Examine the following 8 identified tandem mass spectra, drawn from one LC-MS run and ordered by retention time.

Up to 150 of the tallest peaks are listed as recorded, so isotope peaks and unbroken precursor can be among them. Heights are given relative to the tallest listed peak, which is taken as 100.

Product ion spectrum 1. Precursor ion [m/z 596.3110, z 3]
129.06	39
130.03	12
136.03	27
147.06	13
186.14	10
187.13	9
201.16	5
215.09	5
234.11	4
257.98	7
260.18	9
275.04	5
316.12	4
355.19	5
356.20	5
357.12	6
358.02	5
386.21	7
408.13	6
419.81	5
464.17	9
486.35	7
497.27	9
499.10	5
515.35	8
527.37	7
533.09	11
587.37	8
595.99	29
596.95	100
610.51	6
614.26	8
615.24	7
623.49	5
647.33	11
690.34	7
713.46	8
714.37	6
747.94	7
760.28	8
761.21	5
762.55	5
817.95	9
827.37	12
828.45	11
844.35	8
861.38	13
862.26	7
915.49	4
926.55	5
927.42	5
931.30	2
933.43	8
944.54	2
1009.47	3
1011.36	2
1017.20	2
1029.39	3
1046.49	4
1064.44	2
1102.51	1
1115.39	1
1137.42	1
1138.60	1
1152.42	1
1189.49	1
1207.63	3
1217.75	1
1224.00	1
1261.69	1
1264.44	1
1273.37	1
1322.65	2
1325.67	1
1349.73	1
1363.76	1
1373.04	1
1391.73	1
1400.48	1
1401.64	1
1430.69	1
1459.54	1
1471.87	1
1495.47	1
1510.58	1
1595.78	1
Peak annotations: y1 +K = 147.06 | y2 +Q = 275.04 | y5 +EDQ = 647.33 | y6 +L = 760.28 | y7 +T = 861.38 | y10²⁺ +VNV = 587.37 | b5 = 499.10 | b6 +D = 614.26 | b7 +V = 713.46 | b7²⁺ = 357.12 | b8 +N = 827.37 | b9 +V = 926.55 | b9²⁺ = 464.17 | y1-H2O = 129.06 | y3-NH3 = 386.21 | y7-NH3 = 844.35 | b10-H2O = 1009.47 | b14-H2O²⁺ = 747.94 | y6 M+1 = 761.21 | y7 M+1 = 862.26
Candidate peptides: {"KAVAEDVNVTLEDQQK": "99%"}
PTMs: none | Monoisotopic mass: 1785.9109 Da | Error: +0.2 ppm | Taxon: Xenopus laevis

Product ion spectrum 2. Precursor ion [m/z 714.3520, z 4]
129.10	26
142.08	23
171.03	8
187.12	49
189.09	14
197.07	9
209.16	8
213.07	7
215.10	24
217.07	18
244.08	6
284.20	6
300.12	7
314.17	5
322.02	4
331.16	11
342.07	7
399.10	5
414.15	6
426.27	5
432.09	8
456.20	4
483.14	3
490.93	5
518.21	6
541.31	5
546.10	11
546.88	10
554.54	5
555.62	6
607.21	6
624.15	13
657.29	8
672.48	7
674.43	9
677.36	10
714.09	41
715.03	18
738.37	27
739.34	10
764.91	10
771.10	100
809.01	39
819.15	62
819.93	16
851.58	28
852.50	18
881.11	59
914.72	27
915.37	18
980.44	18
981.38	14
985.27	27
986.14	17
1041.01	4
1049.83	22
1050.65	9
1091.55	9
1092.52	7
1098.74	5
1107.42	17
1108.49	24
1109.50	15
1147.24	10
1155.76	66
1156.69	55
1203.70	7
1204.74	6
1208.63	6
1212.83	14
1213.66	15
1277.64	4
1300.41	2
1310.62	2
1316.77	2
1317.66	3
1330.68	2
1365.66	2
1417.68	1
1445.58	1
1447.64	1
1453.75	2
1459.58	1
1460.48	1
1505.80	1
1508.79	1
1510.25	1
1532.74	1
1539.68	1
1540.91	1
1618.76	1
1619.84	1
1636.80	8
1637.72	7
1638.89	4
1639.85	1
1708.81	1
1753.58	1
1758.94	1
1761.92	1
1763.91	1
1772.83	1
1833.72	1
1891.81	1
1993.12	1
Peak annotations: y6 = 738.37 | y7 +L = 851.58 | y7²⁺ = 426.27 | y8 +E = 980.44 | y8²⁺ = 490.93 | y9 +Q = 1108.49 | y12 +GTV = 1365.66 | y15 +PSS = 1636.80 | y15²⁺ = 819.15 | y18²⁺ +GFK = 985.27 | y18³⁺ = 657.29 | y21²⁺ +PDE = 1155.76 | y22²⁺ +N = 1212.83 | y22³⁺ = 809.01 | y24³⁺ +SE = 881.11 | y25³⁺ +T = 914.72 | b2 +IT = 215.10 | y1-H2O = 129.10 | y2-NH3 = 217.07 | y5-NH3 = 607.21 | y9-NH3 = 1091.55 | y22-H2O²⁺ = 1203.70 | b2-H2O = 197.07 | b3-H2O = 284.20 | b4-NH3 = 414.15 | a2 = 187.12 | a9 = 915.37 | y5 or b6-H2O = 624.15 | b15-H2O²⁺ or y21-H2O³⁺ = 764.91 | y19²⁺ or b20-H2O²⁺ = 1049.83 | y6 M+1 = 739.34 | y7 M+1 = 852.50 | y9-NH3 M+1 = 1092.52 | y9 M+1 = 1109.50 | y15 M+1 = 1637.72
Candidate peptides: {"ITSENPDEGFKPSSGTVQELNFRSSK": "99%"}
PTMs: none | Monoisotopic mass: 2853.3781 Da | Error: +0.3 ppm

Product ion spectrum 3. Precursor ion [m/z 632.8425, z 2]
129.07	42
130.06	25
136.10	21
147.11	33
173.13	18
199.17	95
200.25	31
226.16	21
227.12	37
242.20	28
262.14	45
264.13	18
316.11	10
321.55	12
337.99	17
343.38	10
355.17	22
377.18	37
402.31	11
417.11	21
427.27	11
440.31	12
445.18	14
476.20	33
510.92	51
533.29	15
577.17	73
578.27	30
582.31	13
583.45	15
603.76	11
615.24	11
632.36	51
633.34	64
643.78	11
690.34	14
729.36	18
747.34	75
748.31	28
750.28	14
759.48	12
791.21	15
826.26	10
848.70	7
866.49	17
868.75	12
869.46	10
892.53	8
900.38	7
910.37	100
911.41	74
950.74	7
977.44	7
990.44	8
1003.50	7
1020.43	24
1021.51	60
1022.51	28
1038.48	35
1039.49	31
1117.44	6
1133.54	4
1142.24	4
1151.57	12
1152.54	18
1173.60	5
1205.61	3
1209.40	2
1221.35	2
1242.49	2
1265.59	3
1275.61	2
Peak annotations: y1 +K = 147.11 | y2 +D = 262.14 | y3 +D = 377.18 | y4 +V = 476.20 | y5 +T = 577.17 | y6 +I = 690.34 | y7 +G = 747.34 | y8 +Y = 910.37 | y9 +Q = 1038.48 | y10 +L = 1151.57 | b2 +IL = 227.12 | b3 +Q = 355.17 | b9 = 1003.50 | y1-H2O = 129.07 | y7-H2O = 729.36 | y9-H2O = 1020.43 | y10-H2O = 1133.54 | a2 = 199.17 | imm Y = 136.10 | y5 M+1 = 578.27 | y7 M+1 = 748.31 | y8 M+1 = 911.41
Candidate peptides: {"ILQYGITVDDK": "99%"}
PTMs: none | Monoisotopic mass: 1263.6711 Da | Error: -0.5 ppm

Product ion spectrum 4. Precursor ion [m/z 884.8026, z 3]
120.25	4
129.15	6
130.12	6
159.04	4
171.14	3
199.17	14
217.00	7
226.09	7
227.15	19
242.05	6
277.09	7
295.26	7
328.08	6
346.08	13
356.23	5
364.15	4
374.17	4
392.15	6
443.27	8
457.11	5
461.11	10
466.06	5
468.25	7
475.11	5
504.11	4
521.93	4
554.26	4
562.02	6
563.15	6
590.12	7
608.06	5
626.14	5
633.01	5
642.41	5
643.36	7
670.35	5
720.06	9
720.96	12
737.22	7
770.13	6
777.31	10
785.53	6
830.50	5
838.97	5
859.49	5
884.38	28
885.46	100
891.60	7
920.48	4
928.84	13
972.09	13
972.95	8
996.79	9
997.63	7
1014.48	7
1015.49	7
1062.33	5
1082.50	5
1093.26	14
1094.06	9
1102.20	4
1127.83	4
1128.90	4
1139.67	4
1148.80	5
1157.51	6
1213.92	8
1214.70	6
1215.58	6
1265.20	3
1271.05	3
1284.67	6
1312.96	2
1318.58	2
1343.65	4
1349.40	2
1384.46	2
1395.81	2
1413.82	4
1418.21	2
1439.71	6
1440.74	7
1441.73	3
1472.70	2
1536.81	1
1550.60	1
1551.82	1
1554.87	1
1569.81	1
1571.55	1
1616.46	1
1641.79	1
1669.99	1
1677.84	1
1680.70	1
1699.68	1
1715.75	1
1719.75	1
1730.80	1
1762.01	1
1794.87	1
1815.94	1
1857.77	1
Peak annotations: y3 +MNK = 392.15 | y7 = 830.50 | y9 +AL = 1014.48 | y10 +I = 1127.83 | y11²⁺ +S = 608.06 | y12²⁺ +A = 643.36 | y14 +PG = 1439.71 | y15²⁺ +N = 777.31 | y18²⁺ +STN = 928.84 | y19²⁺ +S = 972.09 | y21²⁺ +NQ = 1093.26 | y22²⁺ +Q = 1157.51 | y23²⁺ +L = 1213.92 | b2 +LL = 227.15 | b4 +LQ = 468.25 | b14²⁺ = 720.06 | y1-H2O = 129.15 | y3-H2O = 374.17 | y15-NH3 = 1536.81 | b10-NH3 = 1082.50 | a2 = 199.17 | a5 = 554.26
Candidate peptides: {"LLLQNQSSTNNPGASIALARPNMNK": "99%"}
PTMs: none | Monoisotopic mass: 2651.3813 Da | Error: +1.7 ppm

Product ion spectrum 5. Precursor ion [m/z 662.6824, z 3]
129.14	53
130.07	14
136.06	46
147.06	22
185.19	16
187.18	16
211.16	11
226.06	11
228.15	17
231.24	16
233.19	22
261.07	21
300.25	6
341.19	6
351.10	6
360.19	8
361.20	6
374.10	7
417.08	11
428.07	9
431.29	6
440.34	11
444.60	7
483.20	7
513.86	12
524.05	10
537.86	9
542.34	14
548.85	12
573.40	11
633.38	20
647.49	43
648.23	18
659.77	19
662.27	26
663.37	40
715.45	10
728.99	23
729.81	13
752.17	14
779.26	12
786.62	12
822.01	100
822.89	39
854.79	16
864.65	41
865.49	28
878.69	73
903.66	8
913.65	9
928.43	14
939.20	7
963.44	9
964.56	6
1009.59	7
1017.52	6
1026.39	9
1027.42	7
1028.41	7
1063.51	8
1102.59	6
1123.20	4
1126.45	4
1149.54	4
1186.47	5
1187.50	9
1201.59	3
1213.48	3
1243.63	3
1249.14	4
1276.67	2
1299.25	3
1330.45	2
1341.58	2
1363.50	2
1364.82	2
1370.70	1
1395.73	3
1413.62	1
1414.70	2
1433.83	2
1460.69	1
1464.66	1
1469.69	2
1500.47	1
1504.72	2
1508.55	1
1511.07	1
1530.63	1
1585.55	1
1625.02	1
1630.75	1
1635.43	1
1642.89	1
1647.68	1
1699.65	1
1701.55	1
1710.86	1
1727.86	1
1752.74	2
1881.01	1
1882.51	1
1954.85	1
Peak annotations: y2 +VL = 231.24 | y8 = 903.66 | b7²⁺ = 428.07 | b9 +GD = 1026.39 | b9²⁺ = 513.86 | b10²⁺ +G = 542.34 | b12²⁺ +PI = 647.49 | b13²⁺ +Y = 728.99 | b15²⁺ +EG = 822.01 | b16²⁺ +L = 878.69 | y12-H2O = 1243.63 | b9-NH3 = 1009.59 | b12-NH3 = 1276.67 | imm Y = 136.06 | b9 M+1 = 1027.42
Candidate peptides: {"LRRDSPEGDGPIYEGLVL": "99%"}
PTMs: none | Monoisotopic mass: 1985.0218 Da | Error: +1.8 ppm | Taxon: Xenopus laevis

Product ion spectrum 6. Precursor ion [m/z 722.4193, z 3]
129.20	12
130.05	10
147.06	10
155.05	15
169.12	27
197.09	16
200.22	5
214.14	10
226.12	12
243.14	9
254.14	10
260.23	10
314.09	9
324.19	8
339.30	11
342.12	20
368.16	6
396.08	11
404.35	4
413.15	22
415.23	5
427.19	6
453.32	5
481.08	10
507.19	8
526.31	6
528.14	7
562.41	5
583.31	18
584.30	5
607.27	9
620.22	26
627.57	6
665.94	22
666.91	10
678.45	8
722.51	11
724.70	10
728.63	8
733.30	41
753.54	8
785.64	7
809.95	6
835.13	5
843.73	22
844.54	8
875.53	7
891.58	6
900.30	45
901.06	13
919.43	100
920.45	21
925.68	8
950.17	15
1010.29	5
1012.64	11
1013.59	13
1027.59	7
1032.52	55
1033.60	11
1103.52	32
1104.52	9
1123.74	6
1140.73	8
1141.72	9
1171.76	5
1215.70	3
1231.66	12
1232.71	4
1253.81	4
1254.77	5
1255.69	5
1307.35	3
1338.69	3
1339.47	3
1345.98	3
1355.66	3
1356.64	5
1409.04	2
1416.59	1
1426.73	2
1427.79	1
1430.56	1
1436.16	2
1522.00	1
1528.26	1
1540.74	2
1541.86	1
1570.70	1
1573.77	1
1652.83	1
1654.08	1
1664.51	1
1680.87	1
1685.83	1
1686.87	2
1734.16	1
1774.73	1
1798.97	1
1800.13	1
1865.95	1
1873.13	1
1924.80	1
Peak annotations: y1 +K = 147.06 | y2 +L = 260.23 | y5 +PIL = 583.31 | y8 +DVK = 925.68 | y9 +S = 1012.64 | y10 +Q = 1140.73 | y11 +L = 1253.81 | y13²⁺ +TT = 728.63 | y15²⁺ +DD = 843.73 | y16 +L = 1798.97 | y16²⁺ = 900.30 | y18³⁺ +PV = 665.94 | b13 = 1355.66 | b19²⁺ = 1010.29 | y1-H2O = 129.20 | y2-NH3 = 243.14 | y10-NH3 = 1123.74 | b13-NH3 = 1338.69 | a4 = 339.30 | y5 M+1 = 584.30 | y16 M+1 = 1800.13
Candidate peptides: {"IGPVLDDTTLQSDVKPILLK": "99%"}
PTMs: none | Monoisotopic mass: 2164.2355 Da | Error: +0.3 ppm

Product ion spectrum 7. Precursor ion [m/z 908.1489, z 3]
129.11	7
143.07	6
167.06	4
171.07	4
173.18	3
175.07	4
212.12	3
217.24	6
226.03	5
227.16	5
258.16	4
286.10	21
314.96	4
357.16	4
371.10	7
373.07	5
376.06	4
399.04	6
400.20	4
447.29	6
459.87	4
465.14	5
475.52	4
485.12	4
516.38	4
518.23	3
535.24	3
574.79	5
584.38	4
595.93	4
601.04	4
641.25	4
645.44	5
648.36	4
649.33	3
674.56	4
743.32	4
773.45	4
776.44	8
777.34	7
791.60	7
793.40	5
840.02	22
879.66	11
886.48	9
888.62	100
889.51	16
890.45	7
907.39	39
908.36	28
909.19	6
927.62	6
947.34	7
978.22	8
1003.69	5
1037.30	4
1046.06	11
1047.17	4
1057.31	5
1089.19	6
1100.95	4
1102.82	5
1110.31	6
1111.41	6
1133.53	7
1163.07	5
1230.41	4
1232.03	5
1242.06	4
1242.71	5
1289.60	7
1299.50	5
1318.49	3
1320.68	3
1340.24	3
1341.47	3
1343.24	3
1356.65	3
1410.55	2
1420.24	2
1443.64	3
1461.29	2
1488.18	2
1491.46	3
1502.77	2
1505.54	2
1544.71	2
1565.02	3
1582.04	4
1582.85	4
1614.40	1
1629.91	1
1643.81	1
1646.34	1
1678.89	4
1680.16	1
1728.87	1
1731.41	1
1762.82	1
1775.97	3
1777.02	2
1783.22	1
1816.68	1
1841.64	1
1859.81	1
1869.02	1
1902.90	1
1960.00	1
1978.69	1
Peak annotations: y7 = 773.45 | y8 +L = 886.48 | y11 +NEI = 1242.71 | y14 +PEI = 1582.04 | y14²⁺ = 791.60 | y15 +P = 1678.89 | y15²⁺ = 840.02 | y16 +P = 1775.97 | y16²⁺ = 888.62 | y20²⁺ = 1089.19 | b2 +AV = 171.07 | b3 +D = 286.10 | b4 +L = 399.04 | b9 = 947.34 | y3-NH3 = 357.16 | y5-H2O = 584.38 | y16-H2O²⁺ = 879.66 | a2 = 143.07 | y14 M+1 = 1582.85 | y16 M+1 = 1777.02
Candidate peptides: {"AVDLFSENAPPPEINEILNGDIVKK": "90%"}
PTMs: none | Monoisotopic mass: 2721.4225 Da | Error: +0.9 ppm | Taxon: Xenopus laevis

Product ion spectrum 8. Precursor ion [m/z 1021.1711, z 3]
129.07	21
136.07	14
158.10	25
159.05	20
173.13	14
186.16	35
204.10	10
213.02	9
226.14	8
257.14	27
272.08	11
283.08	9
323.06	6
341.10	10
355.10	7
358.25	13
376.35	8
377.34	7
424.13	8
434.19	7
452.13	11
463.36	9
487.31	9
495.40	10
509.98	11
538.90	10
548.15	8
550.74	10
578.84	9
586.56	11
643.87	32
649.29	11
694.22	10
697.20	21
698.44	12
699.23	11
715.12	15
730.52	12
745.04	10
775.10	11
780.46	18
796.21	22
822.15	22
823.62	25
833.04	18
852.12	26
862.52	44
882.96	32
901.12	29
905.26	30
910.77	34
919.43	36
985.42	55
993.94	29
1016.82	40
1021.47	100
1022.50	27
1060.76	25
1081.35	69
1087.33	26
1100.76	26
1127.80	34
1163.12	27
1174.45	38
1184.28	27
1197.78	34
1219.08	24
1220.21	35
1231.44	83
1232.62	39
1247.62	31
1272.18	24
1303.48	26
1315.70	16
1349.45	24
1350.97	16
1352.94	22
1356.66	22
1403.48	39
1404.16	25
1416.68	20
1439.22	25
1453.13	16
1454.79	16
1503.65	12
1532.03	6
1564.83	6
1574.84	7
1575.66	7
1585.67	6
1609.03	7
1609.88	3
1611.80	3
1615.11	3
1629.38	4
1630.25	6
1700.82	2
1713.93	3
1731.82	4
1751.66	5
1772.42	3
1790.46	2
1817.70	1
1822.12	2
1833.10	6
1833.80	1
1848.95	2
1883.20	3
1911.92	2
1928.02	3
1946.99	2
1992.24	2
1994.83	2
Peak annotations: y3 +WTK = 434.19 | y5 +NT = 649.29 | y6 +M = 780.46 | y11 = 1231.44 | y13 +GK = 1416.68 | y14 +S = 1503.65 | y15 +A = 1574.84 | y19²⁺ = 1016.82 | y20²⁺ +E = 1081.35 | y21²⁺ +W = 1174.45 | y24²⁺ +EDL = 1352.94 | y25²⁺ +T = 1403.48 | b2 +NA = 186.16 | b3 +A = 257.14 | b5 +TE = 487.31 | b8 +DLW = 901.12 | b15²⁺ = 823.62 | b4-NH3 = 341.10 | b7-H2O = 697.20 | a2 = 158.10 | y1-H2O or b3²⁺ = 129.07 | b4 or b7²⁺ = 358.25 | b7 or y20-H2O³⁺ = 715.12 | y16²⁺ or b16²⁺ = 852.12 | y11 M+1 = 1232.62 | y15 M+1 = 1575.66
Candidate peptides: {"NAATEDLWESLEQASGKPIAAVMNTWTK": "99%"}
PTMs: none | Monoisotopic mass: 3060.4863 Da | Error: +1.7 ppm | Taxon: Xenopus laevis

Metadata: Sample from Xenopus laevis. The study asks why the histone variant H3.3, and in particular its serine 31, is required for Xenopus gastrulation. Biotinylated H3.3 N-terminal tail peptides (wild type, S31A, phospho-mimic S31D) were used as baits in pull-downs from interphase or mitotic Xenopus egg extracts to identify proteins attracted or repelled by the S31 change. Streptavidin beads carrying biotinylated H3.3 tail peptides incubated with interphase or mitotic egg extracts, washed, on-bead trypsin/LysC digestion, C18 StageTip desalting; RSLCnano nanoLC coupled to an Orbitrap Fusion Tribrid; Sequest HF search (Proteome Discoverer). Sample details: material: egg extract; extract: biotinylated H3.3 N-terminal tail peptide pull-down, streptavidin beads. Enzyme: trypsin. Method used for fragmentation: HCD. MS2 resolution: low (0.5 m/z tolerance).